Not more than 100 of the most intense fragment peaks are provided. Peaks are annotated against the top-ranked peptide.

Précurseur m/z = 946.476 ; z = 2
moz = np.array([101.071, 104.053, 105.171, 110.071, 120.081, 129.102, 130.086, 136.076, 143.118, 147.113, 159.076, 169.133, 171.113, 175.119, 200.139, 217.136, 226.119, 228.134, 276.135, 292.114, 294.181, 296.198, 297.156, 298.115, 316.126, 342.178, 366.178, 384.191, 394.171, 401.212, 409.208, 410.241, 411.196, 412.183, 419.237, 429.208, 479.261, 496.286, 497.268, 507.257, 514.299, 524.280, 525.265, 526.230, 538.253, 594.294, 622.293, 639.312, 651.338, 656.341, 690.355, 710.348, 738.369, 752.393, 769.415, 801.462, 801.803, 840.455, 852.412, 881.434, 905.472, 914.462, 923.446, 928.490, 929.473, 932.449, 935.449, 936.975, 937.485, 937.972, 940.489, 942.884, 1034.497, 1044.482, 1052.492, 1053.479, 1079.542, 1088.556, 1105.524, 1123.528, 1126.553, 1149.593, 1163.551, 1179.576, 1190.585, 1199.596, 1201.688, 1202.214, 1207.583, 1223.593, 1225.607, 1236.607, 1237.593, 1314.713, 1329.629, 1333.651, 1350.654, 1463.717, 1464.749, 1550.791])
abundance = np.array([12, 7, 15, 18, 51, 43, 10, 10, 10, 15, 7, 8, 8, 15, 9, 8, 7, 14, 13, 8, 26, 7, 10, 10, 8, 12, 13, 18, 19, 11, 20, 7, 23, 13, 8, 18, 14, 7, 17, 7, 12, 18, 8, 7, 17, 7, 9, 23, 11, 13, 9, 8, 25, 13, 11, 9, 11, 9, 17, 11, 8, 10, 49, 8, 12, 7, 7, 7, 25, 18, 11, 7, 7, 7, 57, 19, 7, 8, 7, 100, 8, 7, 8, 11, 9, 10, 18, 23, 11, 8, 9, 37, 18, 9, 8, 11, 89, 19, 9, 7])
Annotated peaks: 120.081 is imm. F; 129.102 is y1-H2O; 130.086 is y1-NH3; 143.118 is a2; 147.113 is y1; 171.113 is b2; 200.139 is a3; 228.134 is b3; 294.181 is y2; 316.126 is internal GGNS; 342.178 is b4; 401.212 is a5; 409.208 is y3; 411.196 is b5-H2O; 412.183 is b5-NH3; 429.208 is b5; 524.280 is b6-H2O; 525.265 is b6-NH3; 538.253 is y4; 639.312 is b7-NH3; 651.338 is y5; 656.341 is b7; 738.369 is y6; 752.393 is b8-NH3; 769.415 is b8; 840.455 is b9; 852.412 is y7; 923.446 is y8; 937.972 is precursor-NH3(2+); 1052.492 is y9; 1105.524 is y10-H2O; 1123.528 is y10; 1223.593 is b13-H2O; 1236.607 is y11; 1350.654 is y12; 1550.791 is y14
Peptide: IGGNSINLAEANSLEDFK
Confidence: 0.99
PTMs: none | Molecular formula: C81H130N22O30 | Theoretical neutral mass: 1890.9323 Da | Backbone bonds with an ion: 16 of 17 | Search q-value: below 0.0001 | Protein match: Glycoside hydrolase family 31 (Amuc_1008, B2UQU9) | Protein's organism: Akkermansia muciniphila | Precursor neutral mass: 1890.937 Da

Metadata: The sample comes from Akkermansia muciniphila ATCC BAA-835. The sample: strain: MucT (ATCC BAA-835); material: cells; medium: basal medium; treatment: vehicle control; time: 21 h. Digest: trypsin. The instrument in this experiment was Orbitrap Exploris 480; ions were fragmented by HCD.